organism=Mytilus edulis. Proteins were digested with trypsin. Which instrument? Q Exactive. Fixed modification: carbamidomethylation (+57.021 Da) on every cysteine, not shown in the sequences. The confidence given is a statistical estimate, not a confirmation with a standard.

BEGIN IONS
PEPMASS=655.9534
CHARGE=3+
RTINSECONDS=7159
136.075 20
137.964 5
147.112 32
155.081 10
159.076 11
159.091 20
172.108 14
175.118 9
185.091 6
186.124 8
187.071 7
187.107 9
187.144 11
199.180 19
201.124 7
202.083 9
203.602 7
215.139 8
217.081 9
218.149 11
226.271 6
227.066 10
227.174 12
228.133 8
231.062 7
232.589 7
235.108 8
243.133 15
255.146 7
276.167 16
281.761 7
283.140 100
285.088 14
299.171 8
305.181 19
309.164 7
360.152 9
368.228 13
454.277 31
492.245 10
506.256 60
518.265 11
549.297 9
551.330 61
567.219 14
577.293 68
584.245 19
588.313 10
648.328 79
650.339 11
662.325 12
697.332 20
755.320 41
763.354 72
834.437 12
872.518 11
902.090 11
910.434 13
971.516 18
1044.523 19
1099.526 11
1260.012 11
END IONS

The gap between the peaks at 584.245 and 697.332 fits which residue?
Taking the difference yields 113.087, in agreement with leucine or isoleucine (L/I), residue mass 113.084.

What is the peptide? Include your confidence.
WDPGQIEDDFDAASNSAK, probability 99%

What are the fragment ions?
ion	m/z
y1	147.112
imm. W	159.091
y2-NH3	201.124
y2	218.149
internal PGQ	283.140
internal GQI	299.171
y3	305.181
internal ASNS	360.152
y5	506.256
b5-NH3	567.219
y6	577.293
b5	584.245
y7	648.328
b6	697.332
y8	763.354
y9	910.434